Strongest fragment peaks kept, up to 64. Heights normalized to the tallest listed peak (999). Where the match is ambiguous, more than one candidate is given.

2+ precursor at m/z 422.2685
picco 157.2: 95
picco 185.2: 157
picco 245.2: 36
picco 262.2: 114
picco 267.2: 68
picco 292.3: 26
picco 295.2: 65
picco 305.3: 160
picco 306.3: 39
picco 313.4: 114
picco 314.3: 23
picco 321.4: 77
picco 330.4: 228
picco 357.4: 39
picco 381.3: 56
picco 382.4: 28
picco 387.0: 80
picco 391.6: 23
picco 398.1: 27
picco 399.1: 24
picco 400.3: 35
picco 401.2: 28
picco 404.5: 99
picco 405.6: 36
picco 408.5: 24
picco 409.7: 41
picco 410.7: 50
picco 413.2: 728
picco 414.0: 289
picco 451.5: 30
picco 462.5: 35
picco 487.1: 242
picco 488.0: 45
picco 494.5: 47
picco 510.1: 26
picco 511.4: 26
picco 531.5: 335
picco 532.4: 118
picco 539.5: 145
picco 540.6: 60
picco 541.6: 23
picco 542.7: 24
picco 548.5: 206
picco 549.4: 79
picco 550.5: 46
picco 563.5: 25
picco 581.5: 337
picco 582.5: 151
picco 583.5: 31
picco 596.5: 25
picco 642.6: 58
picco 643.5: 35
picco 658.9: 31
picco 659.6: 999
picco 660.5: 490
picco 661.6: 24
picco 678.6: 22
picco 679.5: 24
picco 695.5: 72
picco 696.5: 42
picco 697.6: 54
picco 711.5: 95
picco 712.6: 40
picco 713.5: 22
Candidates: {"ALQLLGTK": "99%"}
Modified residues: none
Theoretical neutral mass: 842.5226 Da
Precursor error: -0.1 ppm
Bonds covered: 5 of 7
Marked peaks: y3 at 305.3, y5 at 531.5, y6 at 659.6, y6 2+ at 330.4, b2 at 185.2, b3 at 313.4, b5 at 539.5, b6 at 596.5, b7 at 697.6, y6-NH3 at 642.6, b7-H2O at 679.5, a2 at 157.2, precursor-H2O 2+ at 413.2, y5 M+1 at 532.4, b5 M+1 at 540.6, y6 M+1 at 660.5

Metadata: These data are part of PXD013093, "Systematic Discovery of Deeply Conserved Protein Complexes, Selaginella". The biological material was derived from Selaginella moellendorffii. Cleaved with trypsin. Data were collected on Orbitrap Fusion Lumos. Fragment masses are of low resolution, good to about 0.5 m/z.